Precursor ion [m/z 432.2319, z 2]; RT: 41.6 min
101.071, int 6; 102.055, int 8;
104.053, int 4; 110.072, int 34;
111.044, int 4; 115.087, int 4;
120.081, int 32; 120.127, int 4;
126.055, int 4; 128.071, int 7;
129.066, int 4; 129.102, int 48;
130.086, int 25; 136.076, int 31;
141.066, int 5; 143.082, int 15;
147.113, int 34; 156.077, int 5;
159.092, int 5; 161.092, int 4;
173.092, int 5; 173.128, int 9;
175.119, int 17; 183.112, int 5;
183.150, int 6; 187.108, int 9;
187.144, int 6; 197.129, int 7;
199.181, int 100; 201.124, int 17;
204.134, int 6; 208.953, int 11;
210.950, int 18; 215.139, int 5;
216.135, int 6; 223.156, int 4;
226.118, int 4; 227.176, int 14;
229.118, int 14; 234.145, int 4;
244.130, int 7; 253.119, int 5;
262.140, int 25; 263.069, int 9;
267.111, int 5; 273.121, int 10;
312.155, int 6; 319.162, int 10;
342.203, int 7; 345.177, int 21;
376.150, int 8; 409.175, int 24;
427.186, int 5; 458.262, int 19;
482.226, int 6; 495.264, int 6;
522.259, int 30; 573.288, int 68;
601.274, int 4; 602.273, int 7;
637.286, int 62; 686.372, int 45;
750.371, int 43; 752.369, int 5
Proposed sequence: ILDLM[Oxidation]DK
Assignment confidence: 99%
Mods: oxidation on M5
Formula: C37H66N8O13S
Monoisotopic mass: 862.4470 Da
Mass error: +2.6 ppm
Bond coverage: 6 of 6
Order not fixed by the main ion series: none
Fragment annotation: immonium M 104.053, y1-H2O 129.102, y1-NH3 130.086, y1 147.113, a2 199.181, b2 227.176, y2-H2O 244.130, y4-NH3 2+ 253.119, y2 262.140, b3 342.203, y3-CH4SO 345.177, y3 409.175, y4-CH4SO 458.262, y4 522.259, y5-CH4SO 573.288, y5 637.286, y6-CH4SO 686.372, y6 750.371

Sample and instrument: Source species: Drosophila melanogaster. Protease for the digest: trypsin. Fragmentation was carried out by HCD, with Q Exactive as the instrument.